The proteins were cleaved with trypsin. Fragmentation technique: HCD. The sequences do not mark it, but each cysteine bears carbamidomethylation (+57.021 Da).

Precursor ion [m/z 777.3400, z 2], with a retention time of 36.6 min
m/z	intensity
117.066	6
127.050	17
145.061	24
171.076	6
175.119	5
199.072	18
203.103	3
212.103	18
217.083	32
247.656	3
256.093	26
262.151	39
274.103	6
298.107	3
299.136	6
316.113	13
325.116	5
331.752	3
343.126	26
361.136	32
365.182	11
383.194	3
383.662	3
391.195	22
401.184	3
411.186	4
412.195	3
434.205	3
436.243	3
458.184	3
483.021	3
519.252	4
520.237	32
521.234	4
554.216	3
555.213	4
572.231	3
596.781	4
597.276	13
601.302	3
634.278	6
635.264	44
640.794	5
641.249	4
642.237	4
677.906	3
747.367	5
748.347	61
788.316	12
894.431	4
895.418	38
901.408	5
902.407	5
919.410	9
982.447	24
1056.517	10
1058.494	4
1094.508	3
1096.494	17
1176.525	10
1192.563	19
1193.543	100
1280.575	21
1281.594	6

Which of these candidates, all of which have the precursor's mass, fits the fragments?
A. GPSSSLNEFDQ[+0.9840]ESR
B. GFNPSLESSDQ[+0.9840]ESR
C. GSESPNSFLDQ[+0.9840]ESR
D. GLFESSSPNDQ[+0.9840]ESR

Answer: C
b and y ions matched to peaks: 6 for A, 6 for B, 19 for C and 6 for D.

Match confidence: confident
Fragment ions: 1193.543 [y10] | 748.347 [y6] | 635.264 [y5] | 262.151 [y2] | 895.418 [y7] | 520.237 [y4] | 361.136 [b4] | 217.083 [int. SE] | 256.093 [b3-H2O] | 343.126 [b4-H2O] | 145.061 [b2] | 982.447 [y8] | 391.195 [y3] | 1280.575 [y11] | 199.072 [int. SE-H2O] | 212.103 [int. PN] | 1096.494 [y9] | 127.050 [b2-H2O] | 597.276 [y10++] | 788.316 [b8-H2O] | 1176.525 [y10-NH3] | 919.410 [b9] | 274.103 [b3] | 117.066 [a2] | 299.136 [int. SPN] | 902.407 [b9-H2O M+1] | 640.794 [y11++] | 175.119 [y1] | 901.408 [b9-H2O] | 641.249 [b7-H2O] | 642.237 [b7-NH3] | 458.184 [b5] | 554.216 [b6-H2O] | 572.231 [b6]